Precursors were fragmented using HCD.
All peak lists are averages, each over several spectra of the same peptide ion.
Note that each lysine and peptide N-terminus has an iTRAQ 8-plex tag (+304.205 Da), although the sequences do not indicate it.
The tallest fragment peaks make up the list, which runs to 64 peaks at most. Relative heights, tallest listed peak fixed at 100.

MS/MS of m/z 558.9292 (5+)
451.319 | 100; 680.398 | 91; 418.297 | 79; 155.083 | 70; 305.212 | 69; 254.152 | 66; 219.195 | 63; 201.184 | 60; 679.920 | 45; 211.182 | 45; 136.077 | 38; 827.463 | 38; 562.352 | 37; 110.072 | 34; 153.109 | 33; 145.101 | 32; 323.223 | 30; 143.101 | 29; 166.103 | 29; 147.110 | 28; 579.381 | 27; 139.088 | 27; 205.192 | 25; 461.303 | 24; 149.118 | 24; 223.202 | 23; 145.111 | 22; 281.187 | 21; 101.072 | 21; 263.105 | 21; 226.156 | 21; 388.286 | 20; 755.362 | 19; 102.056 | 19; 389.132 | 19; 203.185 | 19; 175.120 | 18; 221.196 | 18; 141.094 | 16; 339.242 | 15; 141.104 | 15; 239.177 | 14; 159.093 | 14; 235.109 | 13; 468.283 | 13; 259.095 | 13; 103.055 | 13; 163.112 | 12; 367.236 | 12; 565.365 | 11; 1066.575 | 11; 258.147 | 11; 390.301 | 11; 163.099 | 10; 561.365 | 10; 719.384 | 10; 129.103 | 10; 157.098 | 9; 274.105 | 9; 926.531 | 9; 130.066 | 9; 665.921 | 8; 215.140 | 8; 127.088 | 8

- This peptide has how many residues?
  Its length is 17 residues.

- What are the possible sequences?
  IFDFVKPGVITGDDVQK
Conf.: 99%
Alternatives: none

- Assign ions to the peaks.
  101.072 [Imm-Q], 254.152 [internal PGV], 274.105 [internal TGD], 305.212 [tag ion], 367.236 [internal PGVI], 389.132 [internal TGDD], 390.301 [a1+], 418.297 [b1+], 451.319 [y1+], 468.283 [internal PGVIT], 561.365 [y2-H2O+], 562.352 [y2-NH3+], 565.365 [b2+], 579.381 [y2+], 679.920 [b6++], 680.398 [b3+], 827.463 [b4+], 926.531 [b5+], 1066.575 [y7+]

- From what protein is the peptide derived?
  Fructose-bisphosphate aldolase class 2 (fbaA, P0AB71), residues 4 to 20.

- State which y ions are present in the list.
  y1, y2 and y7.

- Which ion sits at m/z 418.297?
  Assignment for m/z 418.297: b1+, i.e. the first residue (I), charge 1+.

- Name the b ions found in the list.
  b1, b2, b3, b4, b5 and b6.